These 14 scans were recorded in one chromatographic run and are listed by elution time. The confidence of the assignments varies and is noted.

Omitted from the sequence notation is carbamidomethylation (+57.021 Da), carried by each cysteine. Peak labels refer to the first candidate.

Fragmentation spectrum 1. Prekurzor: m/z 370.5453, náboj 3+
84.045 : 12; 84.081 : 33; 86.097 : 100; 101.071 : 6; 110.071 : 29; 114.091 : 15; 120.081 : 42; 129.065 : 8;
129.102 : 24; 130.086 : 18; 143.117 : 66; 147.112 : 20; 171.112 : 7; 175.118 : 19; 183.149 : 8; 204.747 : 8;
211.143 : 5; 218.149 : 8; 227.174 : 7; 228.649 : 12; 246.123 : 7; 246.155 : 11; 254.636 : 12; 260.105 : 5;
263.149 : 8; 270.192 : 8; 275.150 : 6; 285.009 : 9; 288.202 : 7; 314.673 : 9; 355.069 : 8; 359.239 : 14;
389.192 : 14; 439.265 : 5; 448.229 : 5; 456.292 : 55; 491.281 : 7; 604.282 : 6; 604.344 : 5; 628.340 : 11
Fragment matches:
175.118: y1
246.155: y2
359.239: y3
456.292: y4
228.649: y4++
439.265: y4-NH3
275.150: b2-NH3
389.192: b3-NH3
183.149: int. PL-CO
211.143: int. PL
84.081: Imm-K-NH3
86.097: Imm-L/I
110.071: Imm-H
120.081: Imm-F
Candidate: (+26)-KHNFTPLAR
Estimated confidence: 25%
Lower-ranked matches: none of these (75%)

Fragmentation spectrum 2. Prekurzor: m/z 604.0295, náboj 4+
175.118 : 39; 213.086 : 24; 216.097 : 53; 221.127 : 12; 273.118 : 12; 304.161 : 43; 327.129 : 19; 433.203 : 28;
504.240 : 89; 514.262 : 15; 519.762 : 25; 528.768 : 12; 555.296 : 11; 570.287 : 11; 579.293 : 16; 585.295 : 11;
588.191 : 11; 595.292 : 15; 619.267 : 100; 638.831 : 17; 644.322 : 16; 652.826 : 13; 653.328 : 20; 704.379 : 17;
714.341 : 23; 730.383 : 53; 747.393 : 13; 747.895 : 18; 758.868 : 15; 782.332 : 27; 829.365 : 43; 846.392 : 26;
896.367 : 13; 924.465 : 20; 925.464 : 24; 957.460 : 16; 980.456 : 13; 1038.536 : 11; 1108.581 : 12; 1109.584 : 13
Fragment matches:
175.118: y1
304.161: y2
433.203: y3
504.240: y4
619.267: y5
782.332: y6
896.367: y7
514.262: b4
585.295: b5
714.341: b6
829.365: b7
957.460: b8
528.768: b9++
579.293: b10++
652.826: b11++
758.868: b13++
519.762: b9-H2O++
570.287: b10-H2O++
213.086: int. PD
327.129: int. PDN
653.328: b11++ 13C
Candidate: IREDAEDKVTFPDNYDAEER selected as M+1
Estimated confidence: 99%
Molecular formula: C102H154N28O40
Theoretical neutral mass: 2411.0877 Da

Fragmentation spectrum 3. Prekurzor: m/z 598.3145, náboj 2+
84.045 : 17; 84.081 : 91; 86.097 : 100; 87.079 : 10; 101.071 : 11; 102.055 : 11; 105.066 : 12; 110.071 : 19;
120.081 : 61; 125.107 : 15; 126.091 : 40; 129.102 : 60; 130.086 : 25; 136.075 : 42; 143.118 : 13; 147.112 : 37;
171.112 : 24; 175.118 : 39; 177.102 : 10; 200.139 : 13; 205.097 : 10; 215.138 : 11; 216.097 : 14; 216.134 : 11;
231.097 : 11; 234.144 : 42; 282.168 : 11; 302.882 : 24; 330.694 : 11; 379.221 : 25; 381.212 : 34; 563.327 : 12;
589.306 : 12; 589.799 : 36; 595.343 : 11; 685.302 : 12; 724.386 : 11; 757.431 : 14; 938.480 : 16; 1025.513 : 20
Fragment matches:
147.112: y1
234.144: y2
381.212: y3
595.343: y5
724.386: y6
938.480: y8
1025.513: y9
171.112: b1
129.102: y1-H2O
130.086: y1-NH3
216.134: y2-H2O
685.302: b6-NH3
143.118: a1
589.306: precursor-H2O++
589.799: precursor-NH3++
215.138: int. TI
231.097: int. ET
84.045: Imm-E-H2O
84.081: Imm-K-NH3
86.097: Imm-L/I
102.055: Imm-E
120.081: Imm-F
Candidate: (ac)-KSDVETIFSK
Estimated confidence: 90%
Molecular formula: C53H86N12O19
Theoretical neutral mass: 1194.6132 Da

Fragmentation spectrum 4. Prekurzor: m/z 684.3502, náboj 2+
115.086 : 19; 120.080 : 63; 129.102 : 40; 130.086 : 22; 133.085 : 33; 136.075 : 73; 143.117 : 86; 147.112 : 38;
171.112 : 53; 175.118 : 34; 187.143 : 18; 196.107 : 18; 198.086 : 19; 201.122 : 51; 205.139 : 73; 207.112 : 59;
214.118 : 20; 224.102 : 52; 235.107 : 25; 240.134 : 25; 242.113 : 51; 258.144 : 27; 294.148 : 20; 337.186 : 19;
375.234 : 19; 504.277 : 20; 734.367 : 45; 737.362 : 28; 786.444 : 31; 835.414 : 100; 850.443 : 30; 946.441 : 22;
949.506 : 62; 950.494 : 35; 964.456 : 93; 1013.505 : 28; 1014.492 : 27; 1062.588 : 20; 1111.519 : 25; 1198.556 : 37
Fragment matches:
175.118: y1
375.234: y3
737.362: y6
850.443: y7
1013.505: y8
242.113: b2
786.444: y7-CH4SO
949.506: y8-CH4SO
1062.588: y9-CH4SO
224.102: b2-H2O
337.186: b3-H2O
214.118: a2
136.075: Imm-Y
Candidate: (+26)-NTLYLQM(ox)SSLR
Estimated confidence: 80%
Lower-ranked matches: none of these (20%)

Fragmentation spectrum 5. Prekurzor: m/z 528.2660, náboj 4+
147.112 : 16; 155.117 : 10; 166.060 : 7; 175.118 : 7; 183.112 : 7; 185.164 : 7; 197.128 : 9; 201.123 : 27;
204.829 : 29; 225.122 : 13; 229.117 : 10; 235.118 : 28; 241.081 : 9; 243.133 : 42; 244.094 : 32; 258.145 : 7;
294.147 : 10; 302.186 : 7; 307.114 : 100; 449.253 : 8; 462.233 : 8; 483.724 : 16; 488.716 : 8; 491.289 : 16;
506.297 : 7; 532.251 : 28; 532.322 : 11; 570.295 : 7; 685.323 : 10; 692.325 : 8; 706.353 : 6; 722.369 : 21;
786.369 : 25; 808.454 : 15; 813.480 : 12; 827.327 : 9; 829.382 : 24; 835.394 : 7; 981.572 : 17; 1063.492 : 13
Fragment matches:
147.112: y1
462.233: y3
692.325: y5
829.382: y6
483.724: y7++
1063.492: y8
532.251: y8++
155.117: b1
302.186: b2
449.253: b3
706.353: b5
835.394: b6
258.145: y2-H2O
Candidate: (+26)-KFFQEEVIPHHTEWEK
Estimated confidence: 90%
Theoretical neutral mass: 2109.0320 Da

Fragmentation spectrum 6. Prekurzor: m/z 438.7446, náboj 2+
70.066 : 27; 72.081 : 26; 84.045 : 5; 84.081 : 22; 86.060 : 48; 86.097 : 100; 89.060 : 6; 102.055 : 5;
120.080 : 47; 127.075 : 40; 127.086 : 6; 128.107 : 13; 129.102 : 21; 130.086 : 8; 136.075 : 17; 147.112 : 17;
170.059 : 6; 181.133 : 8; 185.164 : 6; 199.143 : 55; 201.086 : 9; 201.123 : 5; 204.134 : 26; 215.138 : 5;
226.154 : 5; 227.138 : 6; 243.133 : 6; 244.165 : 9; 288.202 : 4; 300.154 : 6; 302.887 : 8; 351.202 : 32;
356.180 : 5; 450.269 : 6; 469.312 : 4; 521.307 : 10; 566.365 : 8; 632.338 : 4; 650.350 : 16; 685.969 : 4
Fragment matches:
147.112: y1
204.134: y2
351.202: y3
450.269: y4
521.307: y5
650.350: y6
227.138: b2
356.180: b3
129.102: y1-H2O
130.086: y1-NH3
632.338: y6-H2O
86.060: a1
199.143: a2
201.086: int. EA
215.138: int. LE-CO
243.133: int. LE
300.154: int. EAV
72.081: Imm-V
84.045: Imm-E-H2O
84.081: Imm-K-NH3
86.097: Imm-L/I
102.055: Imm-E
120.080: Imm-F
Candidate: (ac)-ALEAVFGK
Estimated confidence: 85%
Lower-ranked matches: none of these (15%)
Molecular formula: C41H65N9O12
Theoretical neutral mass: 875.4753 Da

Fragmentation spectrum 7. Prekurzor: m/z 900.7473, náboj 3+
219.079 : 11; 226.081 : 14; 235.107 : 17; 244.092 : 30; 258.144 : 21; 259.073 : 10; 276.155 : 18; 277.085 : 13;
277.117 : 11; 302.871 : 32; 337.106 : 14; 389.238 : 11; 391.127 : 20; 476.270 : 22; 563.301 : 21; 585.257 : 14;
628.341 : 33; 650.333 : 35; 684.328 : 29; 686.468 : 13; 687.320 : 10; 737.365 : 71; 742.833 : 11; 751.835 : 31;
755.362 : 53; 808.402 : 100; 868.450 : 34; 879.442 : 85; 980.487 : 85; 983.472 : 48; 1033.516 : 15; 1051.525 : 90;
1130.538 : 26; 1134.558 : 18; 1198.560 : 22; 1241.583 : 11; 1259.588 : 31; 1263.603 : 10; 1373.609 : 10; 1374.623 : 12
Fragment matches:
1374.623: b14
751.835: b16++
742.833: b16-H2O++
Candidate: KASTGPHPDAPEDAGADEEWVFDKK selected as M+3
Estimated confidence: 35%
Lower-ranked matches: none of these (65%)

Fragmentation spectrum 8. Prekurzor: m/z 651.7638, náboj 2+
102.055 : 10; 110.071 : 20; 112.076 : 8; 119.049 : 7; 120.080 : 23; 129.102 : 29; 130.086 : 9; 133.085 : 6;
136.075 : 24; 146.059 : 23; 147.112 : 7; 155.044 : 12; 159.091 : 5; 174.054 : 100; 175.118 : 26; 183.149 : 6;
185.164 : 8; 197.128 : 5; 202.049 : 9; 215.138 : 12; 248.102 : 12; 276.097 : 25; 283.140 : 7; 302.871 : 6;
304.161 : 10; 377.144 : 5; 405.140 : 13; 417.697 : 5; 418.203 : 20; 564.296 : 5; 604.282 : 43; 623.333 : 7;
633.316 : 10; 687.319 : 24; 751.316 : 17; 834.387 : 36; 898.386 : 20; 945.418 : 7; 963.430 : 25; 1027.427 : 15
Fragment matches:
175.118: y1
304.161: y2
418.203: y3
604.282: y4
751.316: y5
898.386: y6
1027.427: y7
276.097: b2
405.140: b3
687.319: y5-CH4SO
834.387: y6-CH4SO
963.430: y7-CH4SO
248.102: a2
377.144: a3
102.055: Imm-E
120.080: Imm-F
159.091: Imm-W
Candidate: GW(diox)EFM(ox)WNER
Estimated confidence: 90%
Molecular formula: C58H75N15O18S
Theoretical neutral mass: 1301.5135 Da

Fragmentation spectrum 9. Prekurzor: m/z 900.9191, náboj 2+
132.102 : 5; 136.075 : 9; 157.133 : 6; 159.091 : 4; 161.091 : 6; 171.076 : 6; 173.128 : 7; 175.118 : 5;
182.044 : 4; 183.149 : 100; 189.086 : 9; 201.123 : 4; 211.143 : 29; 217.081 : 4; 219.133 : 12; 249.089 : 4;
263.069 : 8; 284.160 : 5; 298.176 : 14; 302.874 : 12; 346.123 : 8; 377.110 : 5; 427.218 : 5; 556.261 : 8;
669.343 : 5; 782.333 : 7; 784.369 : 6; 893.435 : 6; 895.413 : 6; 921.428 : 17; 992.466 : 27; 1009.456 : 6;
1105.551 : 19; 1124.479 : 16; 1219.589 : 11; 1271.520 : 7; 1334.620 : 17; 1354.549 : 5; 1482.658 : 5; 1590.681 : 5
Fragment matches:
132.102: y1
219.133: y2
1590.681: y14
211.143: b2
298.176: b3
427.218: b4
556.261: b5
669.343: b6
784.369: b7
921.428: b8
992.466: b9
1105.551: b10
1219.589: b11
1334.620: b12
201.123: y2-H2O
183.149: a2
893.435: a8
161.091: int. TS-CO
171.076: int. TS-H2O
189.086: int. TS
217.081: int. SE
249.089: int. M(ox)T
263.069: int. DM(ox)
346.123: int. SEE
377.110: int. NDM(ox)
Candidate: (+26)-AISEELDHALNDM(ox)TSI
Estimated confidence: 85%
Lower-ranked matches: none of these (15%)
Theoretical neutral mass: 1799.8247 Da

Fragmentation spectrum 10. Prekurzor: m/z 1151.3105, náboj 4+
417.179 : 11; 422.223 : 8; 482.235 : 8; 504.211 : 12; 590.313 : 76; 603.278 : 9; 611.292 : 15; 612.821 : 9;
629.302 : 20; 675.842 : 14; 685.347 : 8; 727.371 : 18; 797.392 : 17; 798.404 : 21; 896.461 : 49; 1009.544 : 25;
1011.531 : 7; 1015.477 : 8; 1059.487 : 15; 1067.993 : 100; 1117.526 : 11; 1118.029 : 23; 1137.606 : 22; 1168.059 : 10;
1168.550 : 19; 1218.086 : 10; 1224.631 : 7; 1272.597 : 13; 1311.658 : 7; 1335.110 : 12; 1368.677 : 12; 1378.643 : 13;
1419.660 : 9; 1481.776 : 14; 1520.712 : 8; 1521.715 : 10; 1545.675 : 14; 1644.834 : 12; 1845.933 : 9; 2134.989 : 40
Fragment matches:
1368.677: y12
1481.776: y13
675.842: y12-H2O++
1168.059: y21-NH3++
1224.631: y22-NH3++
Candidate: DFLQAQQVQ(deam)SPVELYSDWLSVGHVDEFLSFVPTSDQKGFR selected as M+2
Estimated confidence: 10%
Lower-ranked matches: DFLQAQ(deam)QVQSPVELYSDWLSVGHVDEFLSFVPTSDQKGFR selected as M+2 (10%); DFLQAQQ(deam)VQSPVELYSDWLSVGHVDEFLSFVPTSDQKGFR selected as M+2 (10%); DFLQ(deam)AQQVQSPVELYSDWLSVGHVDEFLSFVPTSDQKGFR selected as M+2 (10%); none of these (60%)

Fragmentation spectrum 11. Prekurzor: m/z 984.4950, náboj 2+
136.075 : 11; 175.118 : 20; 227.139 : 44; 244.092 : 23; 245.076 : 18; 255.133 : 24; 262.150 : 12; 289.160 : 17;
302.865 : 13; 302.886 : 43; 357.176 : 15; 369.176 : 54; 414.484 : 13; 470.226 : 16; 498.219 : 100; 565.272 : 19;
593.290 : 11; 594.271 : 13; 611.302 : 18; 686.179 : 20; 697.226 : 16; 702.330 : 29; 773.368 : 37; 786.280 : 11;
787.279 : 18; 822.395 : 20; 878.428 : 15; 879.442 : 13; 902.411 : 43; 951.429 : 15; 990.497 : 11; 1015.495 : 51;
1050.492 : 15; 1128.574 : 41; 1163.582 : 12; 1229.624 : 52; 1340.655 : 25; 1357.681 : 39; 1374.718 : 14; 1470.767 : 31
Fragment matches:
175.118: y1
289.160: y2
565.272: y4
702.330: y5
773.368: y6
902.411: y7
1015.495: y8
1128.574: y9
1229.624: y10
1357.681: y11
1470.767: y12
255.133: b2
369.176: b3
498.219: b4
611.302: b5
1340.655: y11-NH3
593.290: b5-H2O
594.271: b5-NH3
822.395: b7-H2O
227.139: a2
470.226: a4
244.092: int. NE
357.176: int. LNE
Candidate: (+26)-DLNELQTLIEAHFENR
Estimated confidence: 80%
Lower-ranked matches: none of these (20%)

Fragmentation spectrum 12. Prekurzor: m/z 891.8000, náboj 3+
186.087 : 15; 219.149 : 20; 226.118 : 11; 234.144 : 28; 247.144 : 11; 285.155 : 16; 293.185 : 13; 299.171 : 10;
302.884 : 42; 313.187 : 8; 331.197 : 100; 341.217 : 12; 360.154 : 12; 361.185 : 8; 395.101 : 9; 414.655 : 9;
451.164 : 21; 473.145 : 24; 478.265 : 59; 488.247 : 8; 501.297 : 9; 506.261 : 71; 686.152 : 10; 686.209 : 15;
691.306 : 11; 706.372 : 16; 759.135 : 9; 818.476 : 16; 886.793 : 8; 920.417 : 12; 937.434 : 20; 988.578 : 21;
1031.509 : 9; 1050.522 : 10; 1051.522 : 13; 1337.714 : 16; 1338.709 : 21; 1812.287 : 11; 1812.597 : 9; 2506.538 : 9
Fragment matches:
234.144: y2
331.197: y3
478.265: y4
818.476: y7
988.578: y9
1337.714: y12
247.144: b2
361.185: b3
937.434: b8
1050.522: b9
313.187: y3-H2O
920.417: b8-NH3
219.149: a2
186.087: int. GQ
285.155: int. GQV
299.171: int. IGQ
341.217: int. LNL
1051.522: b9 13C
1338.709: y12 13C
Candidate: VFNSTM(ox)QLIGQVDSFGLNLLFPSK selected as M+2
Estimated confidence: 90%
Molecular formula: C122H191N29O36S
Theoretical neutral mass: 2670.3727 Da

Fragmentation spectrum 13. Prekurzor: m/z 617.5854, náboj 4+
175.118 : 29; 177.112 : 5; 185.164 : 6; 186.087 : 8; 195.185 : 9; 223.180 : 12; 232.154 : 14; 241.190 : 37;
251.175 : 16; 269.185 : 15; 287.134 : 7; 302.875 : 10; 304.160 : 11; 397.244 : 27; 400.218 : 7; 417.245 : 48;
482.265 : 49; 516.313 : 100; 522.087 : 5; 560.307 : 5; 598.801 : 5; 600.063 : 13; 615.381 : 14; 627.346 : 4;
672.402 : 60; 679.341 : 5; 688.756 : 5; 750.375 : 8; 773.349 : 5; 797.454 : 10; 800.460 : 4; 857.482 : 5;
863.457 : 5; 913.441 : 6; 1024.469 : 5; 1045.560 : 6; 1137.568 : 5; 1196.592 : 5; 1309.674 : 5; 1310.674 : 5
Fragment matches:
175.118: y1
304.160: y2
417.245: y3
516.313: y4
615.381: y5
672.402: y6
800.460: y7
857.482: y8
1045.560: y10
269.185: b2
397.244: b3
560.307: b4
1196.592: b10
598.801: b10++
1309.674: b11
287.134: y2-NH3
400.218: y3-NH3
251.175: b2-H2O
241.190: a2
186.087: int. GQ
1310.674: b11 13C
Candidate: (ac)-LLQYADALEHLLSTGQGVVLER
Estimated confidence: 90%
Molecular formula: C110H179N29O35
Theoretical neutral mass: 2466.3118 Da

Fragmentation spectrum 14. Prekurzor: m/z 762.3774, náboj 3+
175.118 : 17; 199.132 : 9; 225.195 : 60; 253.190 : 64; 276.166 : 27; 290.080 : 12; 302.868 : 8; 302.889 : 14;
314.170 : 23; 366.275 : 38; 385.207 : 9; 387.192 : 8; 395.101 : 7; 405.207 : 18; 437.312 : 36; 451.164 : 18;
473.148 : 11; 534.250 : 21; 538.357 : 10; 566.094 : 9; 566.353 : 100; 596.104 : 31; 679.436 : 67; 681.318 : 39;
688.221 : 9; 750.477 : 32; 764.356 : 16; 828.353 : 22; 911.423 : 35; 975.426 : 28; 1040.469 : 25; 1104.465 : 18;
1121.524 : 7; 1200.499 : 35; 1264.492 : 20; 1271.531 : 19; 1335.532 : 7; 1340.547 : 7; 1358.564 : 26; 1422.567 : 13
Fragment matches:
175.118: y1
276.166: y2
405.207: y3
534.250: y4
681.318: y5
828.353: y6
975.426: y7
1104.465: y8
1264.492: y9
1335.532: y10
1422.567: y11
253.190: b2
366.275: b3
437.312: b4
566.353: b5
679.436: b6
750.477: b7
764.356: y6-CH4SO
911.423: y7-CH4SO
1040.469: y8-CH4SO
1200.499: y9-CH4SO
1271.531: y10-CH4SO
1358.564: y11-CH4SO
225.195: a2
538.357: a5
290.080: int. CE
314.170: int. IAE
385.207: int. AELA
Candidate: (+26)-LLIAELAISACEFM(ox)FEETR
Estimated confidence: 90%
Theoretical neutral mass: 2284.1119 Da

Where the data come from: The origin of the sample is Mus musculus. The sample: genotype: wild type; treatment: anti-MCCA antibody pull-down. The peptides result from digestion with trypsin. Data were collected with HCD fragmentation on Q Exactive.